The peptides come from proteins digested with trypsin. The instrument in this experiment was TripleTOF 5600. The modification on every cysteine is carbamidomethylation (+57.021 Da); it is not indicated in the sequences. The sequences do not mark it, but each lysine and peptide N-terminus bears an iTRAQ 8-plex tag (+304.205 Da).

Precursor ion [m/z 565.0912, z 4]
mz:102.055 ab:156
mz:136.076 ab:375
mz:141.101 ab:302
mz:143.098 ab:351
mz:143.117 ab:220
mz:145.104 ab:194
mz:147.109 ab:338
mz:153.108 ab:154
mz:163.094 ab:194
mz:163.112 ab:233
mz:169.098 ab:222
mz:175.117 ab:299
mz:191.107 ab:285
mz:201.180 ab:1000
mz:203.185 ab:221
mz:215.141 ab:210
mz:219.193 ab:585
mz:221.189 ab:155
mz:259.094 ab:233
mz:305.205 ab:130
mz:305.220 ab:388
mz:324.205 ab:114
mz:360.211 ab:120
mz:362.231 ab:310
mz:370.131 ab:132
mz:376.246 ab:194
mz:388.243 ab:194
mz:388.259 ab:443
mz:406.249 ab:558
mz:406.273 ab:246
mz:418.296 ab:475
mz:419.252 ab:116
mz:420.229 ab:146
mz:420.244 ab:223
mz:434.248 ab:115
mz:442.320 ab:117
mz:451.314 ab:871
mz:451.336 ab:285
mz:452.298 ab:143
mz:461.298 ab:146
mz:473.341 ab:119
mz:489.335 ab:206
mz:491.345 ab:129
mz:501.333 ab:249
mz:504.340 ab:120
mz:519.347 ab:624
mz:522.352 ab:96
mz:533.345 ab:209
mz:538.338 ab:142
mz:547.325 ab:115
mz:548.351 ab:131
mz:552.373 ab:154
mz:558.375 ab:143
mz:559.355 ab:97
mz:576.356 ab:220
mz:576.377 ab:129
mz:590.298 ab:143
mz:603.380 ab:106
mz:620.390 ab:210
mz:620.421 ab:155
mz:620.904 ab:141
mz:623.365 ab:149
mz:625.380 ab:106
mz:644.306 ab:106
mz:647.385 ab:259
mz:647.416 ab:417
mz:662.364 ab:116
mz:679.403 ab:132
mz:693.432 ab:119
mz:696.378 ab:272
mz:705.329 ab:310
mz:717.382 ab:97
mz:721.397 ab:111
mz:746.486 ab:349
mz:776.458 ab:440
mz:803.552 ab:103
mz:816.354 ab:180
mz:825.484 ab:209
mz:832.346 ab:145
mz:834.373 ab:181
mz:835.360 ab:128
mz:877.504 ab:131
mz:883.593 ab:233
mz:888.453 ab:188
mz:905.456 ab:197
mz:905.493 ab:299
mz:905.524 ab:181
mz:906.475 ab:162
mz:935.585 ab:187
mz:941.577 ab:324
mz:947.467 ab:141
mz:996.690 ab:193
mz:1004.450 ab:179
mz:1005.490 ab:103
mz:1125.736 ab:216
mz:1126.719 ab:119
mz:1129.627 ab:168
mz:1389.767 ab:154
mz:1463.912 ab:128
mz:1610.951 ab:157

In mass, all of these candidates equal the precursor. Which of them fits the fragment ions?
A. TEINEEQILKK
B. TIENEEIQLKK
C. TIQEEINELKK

Candidate C. The number of matched b and y ions is 3 for A, 4 for B and 10 for C.

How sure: 98%
Peak labels: 102.055 immonium E | 442.320 y2++ | 451.314 y1 | 491.345 a2 | 501.333 b2-H2O | 519.347 b2 | 620.390 y5++ | 647.416 b3 | 776.458 b4 | 888.453 b5-NH3 | 905.493 b5 | 996.690 y3 | 1125.736 y4 | 1463.912 y7-H2O | 1610.951 y8